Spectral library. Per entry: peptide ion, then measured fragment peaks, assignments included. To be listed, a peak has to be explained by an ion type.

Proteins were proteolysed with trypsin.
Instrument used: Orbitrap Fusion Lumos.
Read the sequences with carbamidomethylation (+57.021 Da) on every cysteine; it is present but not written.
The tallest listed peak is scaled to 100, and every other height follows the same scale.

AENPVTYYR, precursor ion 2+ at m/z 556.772
-----
136.075 5 immonium Y
169.133 6 int PV-CO
173.092 17 a2
175.119 8 y1
197.128 3 int PV
201.086 18 b2
201.122 2 int VT
212.103 2 int NP
226.081 3 int EN-H2O
244.092 4 int EN
298.176 2 int PVT
315.129 5 b3
321.156 2 y2-NH3
338.183 8 y2
390.705 2 y6-H2O++
501.249 11 y3
602.294 37 y4
683.344 2 y5-H2O
701.362 16 y5
781.381 2 y6-NH3
798.418 100 y6
895.428 4 y7-NH3
912.461 32 y7
-----
Confidence in the match: 99%

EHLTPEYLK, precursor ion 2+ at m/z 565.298
-----
129.102 21 y1-H2O
130.086 19 y1-NH3
136.076 56 immonium Y
147.113 33 y1
199.108 5 int TP
223.155 6 int HL-CO
227.103 19 int PE
239.114 10 a2
249.099 96 b2-H2O
249.160 38 int YL-CO
251.150 8 int HL
260.197 21 y2
267.109 86 b2
277.155 6 int YL
328.151 8 int TPE
362.182 32 b3-H2O
380.194 42 b3
390.167 38 int PEY
423.260 31 y3
463.229 38 b4-H2O
481.241 19 b4
491.214 12 int TPEY
503.251 16 int PEYL
552.302 6 y4
649.359 100 y5
689.330 13 b6-H2O
707.340 18 b6
732.395 7 y6-H2O
750.405 62 y6
845.477 11 y7-H2O
852.390 11 b7-H2O
863.490 64 y7
870.402 13 b7
982.536 5 y8-H2O
1000.548 32 y8
-----
Confidence in the match: 99%

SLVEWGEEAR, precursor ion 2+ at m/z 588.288
-----
173.128 46 a2
175.119 14 y1
185.165 8 int LV-CO
187.071 2 int GE
201.123 55 b2
213.160 3 int LV
229.119 11 int VE
246.156 11 y2
300.192 12 b3
375.197 8 y3
429.234 4 b4
504.242 4 y4
543.255 2 y5-H2O
544.239 3 y5-NH3
561.262 48 y5
730.314 11 y6-NH3
747.344 100 y6
858.373 15 y7-H2O
876.382 87 y7
975.450 61 y8
-----
Confidence in the match: 99%

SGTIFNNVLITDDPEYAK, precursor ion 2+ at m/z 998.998
-----
201.123 5 y2-NH3
218.150 7 y2
228.099 17 b3-H2O
246.109 18 b3
328.163 9 int NNV
332.110 6 int TDD
341.183 13 b4-H2O
342.132 6 int DPE
376.163 9 int FNN
381.214 19 y3
390.166 19 int PEY
441.249 4 int NNVL
445.196 6 int ITDD
461.205 10 int PEYA
475.231 5 int FNNV
510.255 5 y4
589.304 6 y5-H2O
607.309 100 y5
717.318 5 b7-NH3
722.333 12 y6
837.365 7 y7
938.411 24 y8
1051.497 19 y9
1164.577 20 y10
-----
Confidence in the match: 99%